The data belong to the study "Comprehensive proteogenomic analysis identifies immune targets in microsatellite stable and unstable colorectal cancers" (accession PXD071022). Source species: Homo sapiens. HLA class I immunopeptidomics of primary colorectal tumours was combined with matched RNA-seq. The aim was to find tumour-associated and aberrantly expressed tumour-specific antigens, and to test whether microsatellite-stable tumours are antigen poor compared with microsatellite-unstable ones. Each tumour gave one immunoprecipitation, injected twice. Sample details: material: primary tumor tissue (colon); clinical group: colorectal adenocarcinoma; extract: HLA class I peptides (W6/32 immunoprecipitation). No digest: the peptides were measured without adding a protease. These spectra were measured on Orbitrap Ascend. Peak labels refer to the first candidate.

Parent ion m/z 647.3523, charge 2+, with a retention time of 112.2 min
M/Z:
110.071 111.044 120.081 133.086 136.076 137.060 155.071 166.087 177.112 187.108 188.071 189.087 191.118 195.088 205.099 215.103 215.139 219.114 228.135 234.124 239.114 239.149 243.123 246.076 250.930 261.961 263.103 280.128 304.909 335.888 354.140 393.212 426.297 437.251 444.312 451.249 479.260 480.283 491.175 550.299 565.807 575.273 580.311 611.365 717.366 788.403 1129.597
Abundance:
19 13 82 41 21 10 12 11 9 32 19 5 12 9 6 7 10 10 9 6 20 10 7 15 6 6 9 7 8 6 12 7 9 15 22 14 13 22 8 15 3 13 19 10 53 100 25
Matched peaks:
  110.071 imm. H
  120.081 imm. F
  166.087 y1
  228.135 int(IN)
  239.114 b2
  263.103 y2-17
  280.128 y2
  354.140 b3
  393.212 y3
  451.249 b8^2+
  479.260 int(HDIL)
  580.311 b5
  717.366 b6
  788.403 b7
Proposed peptides:
1) THDILHAIINF (0.99)
Formula: C60H92N16O16
Calculated mass: 1292.6877 Da
Precursor mass error: +1.8 ppm
Explained intensity: 47%
Bond coverage: 8 of 10
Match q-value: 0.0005
Protein: DmX-like protein 1 (DMXL1, Q9Y485)
Protein's organism: Homo sapiens
Measured neutral mass: 1292.690 Da